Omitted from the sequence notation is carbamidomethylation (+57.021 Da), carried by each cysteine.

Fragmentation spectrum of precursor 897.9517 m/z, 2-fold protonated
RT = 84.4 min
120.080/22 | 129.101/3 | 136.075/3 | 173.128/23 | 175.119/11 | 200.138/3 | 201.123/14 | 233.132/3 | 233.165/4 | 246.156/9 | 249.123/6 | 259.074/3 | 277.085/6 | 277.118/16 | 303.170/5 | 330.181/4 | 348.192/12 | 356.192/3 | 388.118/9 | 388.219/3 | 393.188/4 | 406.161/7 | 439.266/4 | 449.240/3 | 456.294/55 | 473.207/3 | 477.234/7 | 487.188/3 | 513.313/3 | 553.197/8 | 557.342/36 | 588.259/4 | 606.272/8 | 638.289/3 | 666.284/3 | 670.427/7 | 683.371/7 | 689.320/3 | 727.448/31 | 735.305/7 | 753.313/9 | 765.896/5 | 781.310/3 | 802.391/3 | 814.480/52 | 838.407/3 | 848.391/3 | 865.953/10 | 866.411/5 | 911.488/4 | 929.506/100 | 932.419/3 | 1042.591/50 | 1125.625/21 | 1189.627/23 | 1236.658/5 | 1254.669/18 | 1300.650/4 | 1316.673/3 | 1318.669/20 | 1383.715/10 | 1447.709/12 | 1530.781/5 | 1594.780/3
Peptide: SLFEEM(ox)IDSGITPIAR
Reliability: high
Chemical formula: C78H127N19O27S
Calculated monoisotopic mass: 1793.8870 Da
Intensity explained: 87%
Bond coverage: 13 of 15
Protein match: Smr domain-containing protein (KIW84_042400, A0A9D4XCB9)
Organism: Pisum sativum
Annotation:
- 120.080: imm(F)
- 173.128: a2
- 175.119: y1
- 201.123: b2
- 246.156: y2
- 249.123: FE-28 internal
- 259.074: EM(ox)-18 internal
- 277.085: EM(ox) internal
- 277.118: FE internal
- 330.181: b3-18
- 348.192: b3
- 406.161: FEE internal
- 439.266: y4-17
- 449.240: a4
- 456.294: y4
- 477.234: b4
- 553.197: FEEM(ox) internal
- 557.342: y5
- 606.272: b5
- 670.427: y6
- 727.448: y7
- 735.305: b6-18
- 753.313: b6
- 814.480: y8
- 848.391: b7-18
- 865.953: prec-64^2+
- 911.488: y9-18
- 929.506: y9
- 1042.591: y10
- 1125.625: y11-64
- 1189.627: y11
- 1254.669: y12-64
- 1300.650: y12-18
- 1318.669: y12
- 1383.715: y13-64
- 1447.709: y13
- 1530.781: y14-64
- 1594.780: y14

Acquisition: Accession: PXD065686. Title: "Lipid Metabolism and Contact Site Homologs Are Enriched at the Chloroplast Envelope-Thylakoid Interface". Organism of origin: Lathyrus oleraceus. Conditions of this sample: material: chloroplast membrane fraction; extract: sucrose gradient membrane fraction, in-gel tryptic digest. The peptides come from proteins digested with trypsin. Spectrometer: Orbitrap Eclipse.